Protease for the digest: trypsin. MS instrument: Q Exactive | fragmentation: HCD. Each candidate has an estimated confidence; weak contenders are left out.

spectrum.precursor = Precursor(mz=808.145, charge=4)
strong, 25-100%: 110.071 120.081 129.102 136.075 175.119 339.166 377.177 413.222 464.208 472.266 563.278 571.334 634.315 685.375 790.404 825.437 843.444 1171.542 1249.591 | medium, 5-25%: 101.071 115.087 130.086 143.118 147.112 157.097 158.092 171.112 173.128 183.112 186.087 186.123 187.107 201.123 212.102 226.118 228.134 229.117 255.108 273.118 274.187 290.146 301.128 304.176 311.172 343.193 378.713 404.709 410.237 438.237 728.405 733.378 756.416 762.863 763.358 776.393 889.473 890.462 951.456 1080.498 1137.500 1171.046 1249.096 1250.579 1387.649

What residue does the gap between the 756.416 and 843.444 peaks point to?
The gap is 87.028, which matches serine (S), residue mass 87.032.

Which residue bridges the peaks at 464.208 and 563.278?
A residue mass of 99.068, that of valine (V), matches the observed gap of 99.070.

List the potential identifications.
RFPAVNASIDGSDIVYHGYYDVGVAVSSDR (confidence 99%)

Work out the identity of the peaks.
| m/z | ion |
|---|---|
| 110.07 | imm H |
| 120.08 | imm F |
| 129.10 | int. VG-CO |
| 136.08 | imm Y |
| 143.12 | int. AV-CO |
| 157.10 | int. VG |
| 158.09 | y1-NH3 |
| 171.11 | int. AV |
| 173.13 | int. SI-CO |
| 175.12 | y1 |
| 183.11 | int. SI-H2O |
| 186.09 | int. NA |
| 187.11 | int. VS |
| 201.12 | int. SI |
| 228.13 | int. GVA |
| 229.12 | int. ID |
| 273.12 | y2-NH3 |
| 290.15 | y2 |
| 301.13 | int. YH |
| 304.18 | b2 |
| 343.19 | b6^2+ |
| 377.18 | y3 |
| 378.71 | b7^2+ |
| 413.22 | b8-H2O^2+ |
| 464.21 | y4 |
| 472.27 | b4 |
| 563.28 | y5 |
| 571.33 | b5 |
| 634.32 | y6 |
| 685.38 | b6 |
| 733.38 | y7 |
| 756.42 | b7 |
| 762.86 | y14^2+ |
| 763.36 | y14^2+ iso1 |
| 790.40 | y8 |
| 825.44 | b8-H2O |
| 843.44 | b8 |
| 889.47 | y9 |
| 1171.05 | b21^2+ |
| 1171.54 | b21^2+ iso1 |
| 1249.10 | b23^2+ |
| 1249.59 | b23^2+ iso1 |
| 1387.65 | y13 |

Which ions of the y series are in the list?
y1, y2, y3, y4, y5, y6, y7, y8, y9, y13 and y14.

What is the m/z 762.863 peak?
mz=762.863; ion=y14^2+; description=the last 14 residues (HGYYDVGVAVSSDR), charge 2+